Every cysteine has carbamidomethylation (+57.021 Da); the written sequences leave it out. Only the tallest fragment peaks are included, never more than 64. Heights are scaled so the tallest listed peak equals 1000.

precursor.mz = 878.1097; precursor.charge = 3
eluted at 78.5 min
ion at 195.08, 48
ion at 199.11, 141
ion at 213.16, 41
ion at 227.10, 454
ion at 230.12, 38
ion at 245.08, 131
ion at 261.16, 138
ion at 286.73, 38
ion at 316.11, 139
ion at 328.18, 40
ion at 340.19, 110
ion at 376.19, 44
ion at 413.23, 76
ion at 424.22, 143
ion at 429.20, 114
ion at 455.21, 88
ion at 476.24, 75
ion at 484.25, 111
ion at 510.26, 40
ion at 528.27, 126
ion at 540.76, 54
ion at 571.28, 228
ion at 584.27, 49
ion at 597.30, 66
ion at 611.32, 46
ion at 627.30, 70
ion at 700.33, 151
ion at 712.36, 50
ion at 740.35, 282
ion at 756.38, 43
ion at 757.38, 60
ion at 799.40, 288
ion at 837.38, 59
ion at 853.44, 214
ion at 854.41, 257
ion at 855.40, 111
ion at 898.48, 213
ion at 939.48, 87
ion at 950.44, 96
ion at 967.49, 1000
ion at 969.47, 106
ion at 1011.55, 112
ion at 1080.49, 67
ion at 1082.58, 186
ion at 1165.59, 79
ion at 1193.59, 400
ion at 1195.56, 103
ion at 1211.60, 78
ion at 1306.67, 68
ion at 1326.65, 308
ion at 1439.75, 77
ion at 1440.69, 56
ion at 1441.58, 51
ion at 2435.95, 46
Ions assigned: y2 (261.16) | y3 (424.22) | y4 (571.28) | y5 (700.33) | y6 (799.40) | y7 (898.48) | y8 (1011.55) | y9 (1082.58) | y11 (1326.65) | y12 (1439.75) | y20++ (1211.60) | b3 (340.19) | b5 (611.32) | b6 (740.35) | b7 (853.44) | b8 (967.49) | b8++ (484.25) | b10 (1193.59) | b10++ (597.30) | b11 (1306.67) | b8-NH3 (950.44) | a6 (712.36) | a10 (1165.59) | internal PE-CO (199.11) | internal LV (213.16) | internal PE (227.10) | internal DE (245.08) | internal N(deam)EA (316.11) | internal IN(deam)EA (429.20) | internal PEIN(deam) (455.21)
Peptide candidates:
* LPERDEINPEIN(deam)EALVVEFYNK, 95%
Chemical formula: C118H182N28O40 | Precursor error: +0.2 ppm | Explained intensity: 76% | Bond coverage: 16 of 21 | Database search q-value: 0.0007 | Species: Streptococcus pneumoniae | Measured neutral mass: 2631.307 Da

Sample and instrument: The sample analysed here came from Streptococcus pneumoniae TIGR4. The study checks for ribosomal protein bL27 and its N-terminal processing in purified 70S ribosomes of Streptococcus pneumoniae. Ribosomes from wild-type TIGR4 are compared with those from a TIGR4 mutant lacking the Prp protease, one run each. Sample details: strain: TIGR4; material: purified 70S ribosome; genotype: wild type; extract: in-gel trypsin digest, three gel slices. Enzymatic digestion was performed using trypsin. Instrument used: Q Exactive HF.